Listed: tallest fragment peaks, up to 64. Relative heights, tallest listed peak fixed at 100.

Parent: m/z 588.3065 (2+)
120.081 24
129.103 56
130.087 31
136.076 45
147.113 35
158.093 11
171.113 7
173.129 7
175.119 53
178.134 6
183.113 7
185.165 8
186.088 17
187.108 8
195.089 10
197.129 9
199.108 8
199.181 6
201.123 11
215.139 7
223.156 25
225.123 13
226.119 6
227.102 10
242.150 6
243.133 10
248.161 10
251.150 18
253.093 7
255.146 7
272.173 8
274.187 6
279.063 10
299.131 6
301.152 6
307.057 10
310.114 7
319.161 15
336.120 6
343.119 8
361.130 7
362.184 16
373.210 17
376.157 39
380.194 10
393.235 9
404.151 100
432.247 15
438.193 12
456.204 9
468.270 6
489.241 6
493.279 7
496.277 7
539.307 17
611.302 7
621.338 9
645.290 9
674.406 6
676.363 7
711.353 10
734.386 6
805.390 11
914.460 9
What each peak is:
m/z 147.113: y1
m/z 319.161: y3
m/z 432.247: y4
m/z 251.150: b2
m/z 404.151: b3
m/z 645.290: b5
m/z 914.460: b8
m/z 129.103: y1-H2O
m/z 130.087: y1-NH3
m/z 301.152: y3-H2O
m/z 223.156: a2
m/z 376.157: a3
Rank 1: HIEIQVLGDK with an aluminium ion in place of three protons (+23.958 Da); the site is not settled [0.90]
Protein match: Propionyl-CoA carboxylase alpha chain, mitochondrial (PCCA, P05165); Position in protein: 269-278; Neutral mass: 1174.598 Da

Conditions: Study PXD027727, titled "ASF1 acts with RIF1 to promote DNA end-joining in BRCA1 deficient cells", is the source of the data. organism=Homo sapiens. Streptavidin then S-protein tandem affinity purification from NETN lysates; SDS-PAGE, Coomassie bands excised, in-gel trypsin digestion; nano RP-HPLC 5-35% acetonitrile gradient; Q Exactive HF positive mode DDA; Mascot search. Enzyme: trypsin. These are HCD spectra acquired on Q Exactive HF.